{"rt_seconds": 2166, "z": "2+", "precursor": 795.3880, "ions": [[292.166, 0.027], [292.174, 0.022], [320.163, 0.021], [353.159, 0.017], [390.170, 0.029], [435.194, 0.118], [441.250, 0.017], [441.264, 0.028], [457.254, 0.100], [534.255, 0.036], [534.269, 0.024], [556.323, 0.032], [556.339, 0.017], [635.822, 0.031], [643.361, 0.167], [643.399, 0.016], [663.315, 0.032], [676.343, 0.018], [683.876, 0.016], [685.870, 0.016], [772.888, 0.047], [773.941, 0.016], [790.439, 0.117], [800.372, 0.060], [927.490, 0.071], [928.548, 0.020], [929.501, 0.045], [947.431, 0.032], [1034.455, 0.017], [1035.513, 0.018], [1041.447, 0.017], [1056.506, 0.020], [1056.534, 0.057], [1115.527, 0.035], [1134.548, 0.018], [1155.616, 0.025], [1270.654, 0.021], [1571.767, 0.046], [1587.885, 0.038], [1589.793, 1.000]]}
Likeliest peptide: [+57.0215]-YVDVEHFSVPQGR
Certainty: 0.70
Other candidates: other (prob. 0.30)
Observed mass: 1588.761 Da
Explained peaks: [(1589.793, "precursor"), (643.361, "y6"), (435.194, "b3"), (790.439, "y7"), (457.254, "y4"), (927.490, "y8"), (800.372, "b6"), (1056.534, "y9"), (534.255, "b4"), (1115.527, "b9-H2O"), (663.315, "b5"), (947.431, "b7"), (556.323, "y5"), (635.822, "y11++"), (292.166, "a2"), (1155.616, "y10"), (320.163, "b2"), (1270.654, "y11"), (676.343, "y12-H2O++"), (1034.455, "b8")]

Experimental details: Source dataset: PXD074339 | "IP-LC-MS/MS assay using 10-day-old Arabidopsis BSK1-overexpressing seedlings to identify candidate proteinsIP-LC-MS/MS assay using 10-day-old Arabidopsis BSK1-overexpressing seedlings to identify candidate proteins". Sample: Arabidopsis thaliana. Conditions of this sample: material: seedlings; time: 10 days; extract: anti-GFP immunoprecipitation. Digest: trypsin. MS instrument: timsTOF Pro | fragmentation: CID.